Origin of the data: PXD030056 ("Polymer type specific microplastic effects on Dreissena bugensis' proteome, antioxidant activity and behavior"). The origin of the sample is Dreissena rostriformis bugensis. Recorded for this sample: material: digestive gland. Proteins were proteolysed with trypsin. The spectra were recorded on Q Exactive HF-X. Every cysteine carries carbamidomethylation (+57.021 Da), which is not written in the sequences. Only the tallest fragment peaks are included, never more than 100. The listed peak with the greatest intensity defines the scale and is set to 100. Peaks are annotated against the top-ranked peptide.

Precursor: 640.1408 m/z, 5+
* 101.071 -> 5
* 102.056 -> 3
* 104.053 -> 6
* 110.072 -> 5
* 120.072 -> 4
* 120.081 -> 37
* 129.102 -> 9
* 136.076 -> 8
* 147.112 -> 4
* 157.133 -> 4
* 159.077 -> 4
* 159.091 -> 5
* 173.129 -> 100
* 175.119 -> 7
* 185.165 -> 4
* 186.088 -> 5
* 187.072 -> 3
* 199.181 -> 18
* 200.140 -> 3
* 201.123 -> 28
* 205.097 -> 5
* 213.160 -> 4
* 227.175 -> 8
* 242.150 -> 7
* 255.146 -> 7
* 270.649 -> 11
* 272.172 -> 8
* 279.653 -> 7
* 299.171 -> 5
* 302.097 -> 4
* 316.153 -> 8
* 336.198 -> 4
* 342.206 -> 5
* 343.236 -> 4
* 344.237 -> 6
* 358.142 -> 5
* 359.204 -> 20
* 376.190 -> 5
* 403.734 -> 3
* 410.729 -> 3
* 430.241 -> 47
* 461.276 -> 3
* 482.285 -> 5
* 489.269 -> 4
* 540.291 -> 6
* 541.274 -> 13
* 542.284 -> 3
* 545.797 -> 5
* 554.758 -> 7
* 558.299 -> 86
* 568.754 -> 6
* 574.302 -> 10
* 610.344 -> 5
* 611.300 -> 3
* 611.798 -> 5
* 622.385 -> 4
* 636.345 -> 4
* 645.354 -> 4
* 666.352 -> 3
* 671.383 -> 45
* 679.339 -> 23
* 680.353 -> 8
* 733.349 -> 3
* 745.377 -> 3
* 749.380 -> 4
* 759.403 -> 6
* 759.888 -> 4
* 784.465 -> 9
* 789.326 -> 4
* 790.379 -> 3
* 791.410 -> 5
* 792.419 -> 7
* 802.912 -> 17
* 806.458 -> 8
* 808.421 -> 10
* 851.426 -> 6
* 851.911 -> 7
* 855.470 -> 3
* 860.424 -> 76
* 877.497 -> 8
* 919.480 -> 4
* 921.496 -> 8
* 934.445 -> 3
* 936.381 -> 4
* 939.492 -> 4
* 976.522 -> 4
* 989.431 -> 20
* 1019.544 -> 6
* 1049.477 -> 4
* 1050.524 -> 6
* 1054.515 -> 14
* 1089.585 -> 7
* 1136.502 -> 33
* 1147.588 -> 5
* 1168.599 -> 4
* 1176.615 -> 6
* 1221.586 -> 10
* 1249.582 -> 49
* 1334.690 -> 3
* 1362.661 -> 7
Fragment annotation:
m/z 101.071: Q immonium
m/z 102.056: E immonium
m/z 110.072: H immonium
m/z 120.081: F immonium
m/z 173.129: a2
m/z 175.119: y1
m/z 201.123: b2
m/z 299.171: internal-LAN
m/z 302.097: internal-GED
m/z 403.734: y7++
m/z 482.285: y4
m/z 610.344: y5
m/z 636.345: y12-H2O++
m/z 645.354: y12++
m/z 806.458: y7
m/z 877.497: y8
m/z 919.480: y17++
m/z 1019.544: y19++
m/z 1089.585: y10
m/z 1176.615: y11
Top candidate: SIFGEDVLANLSIEKPGHLSPDAPVQGHIR
How sure: strong
Modifications: none
Monoisotopic mass: 3195.6677 Da
Precursor error: -0.0 ppm
Explained intensity: 24%
Bond coverage: 11 of 29
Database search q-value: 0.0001
Order not fixed by the main ion series: S1-I2, F3-L11, S12-I13, E14-H18, P21-D22, P24-V25, G27-I29
Probably co-isolated: SLDSWRDEFLIQASPR (3+), giving y2 272.172, b3 316.153, y3 359.204, y4 430.241, y5 558.299, y6 671.383, y7 784.465, b8 989.431, b9 1136.502, b10 1249.582, b11 1362.661